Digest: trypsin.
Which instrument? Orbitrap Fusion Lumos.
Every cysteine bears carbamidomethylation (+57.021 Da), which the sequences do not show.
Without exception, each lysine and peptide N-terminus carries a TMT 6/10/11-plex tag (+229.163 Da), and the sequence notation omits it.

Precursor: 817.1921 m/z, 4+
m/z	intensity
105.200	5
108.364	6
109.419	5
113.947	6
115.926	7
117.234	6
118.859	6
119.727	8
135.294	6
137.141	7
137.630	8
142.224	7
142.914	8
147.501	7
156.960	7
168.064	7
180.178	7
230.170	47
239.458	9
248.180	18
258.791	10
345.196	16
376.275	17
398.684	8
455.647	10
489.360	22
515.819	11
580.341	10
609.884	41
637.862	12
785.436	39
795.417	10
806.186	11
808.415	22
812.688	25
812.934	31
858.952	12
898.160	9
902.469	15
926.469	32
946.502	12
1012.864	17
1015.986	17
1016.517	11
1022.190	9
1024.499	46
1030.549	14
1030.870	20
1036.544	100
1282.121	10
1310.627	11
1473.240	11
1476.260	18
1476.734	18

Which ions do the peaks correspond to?
230.170 -> intact tag, 345.196 -> b1, 376.275 -> y1, 489.360 -> y2, 515.819 -> b5(2+), 580.341 -> b6(2+), 609.884 -> y6(2+), 812.688 -> parent-H2O(4+), 812.934 -> parent-NH3(4+), 858.952 -> b12(2+), 898.160 -> y18(3+), 902.469 -> b13(2+), 926.469 -> b19(3+), 946.502 -> y13(2+), 1015.986 -> b15-NH3(2+), 1024.499 -> b15(2+)

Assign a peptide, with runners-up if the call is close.
DQTVKENTGGNNSEDWAKDLK [near certain]

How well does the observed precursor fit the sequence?
A theoretical m/z of 817.1922 puts the error at -0.1 ppm.

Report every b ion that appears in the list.
b1, b5, b6, b12, b13, b15 and b19.

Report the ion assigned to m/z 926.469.
That peak, m/z 926.469, is b19(3+): the first 19 residues (DQTVKENTGGNNSEDWAKD), charge 3+.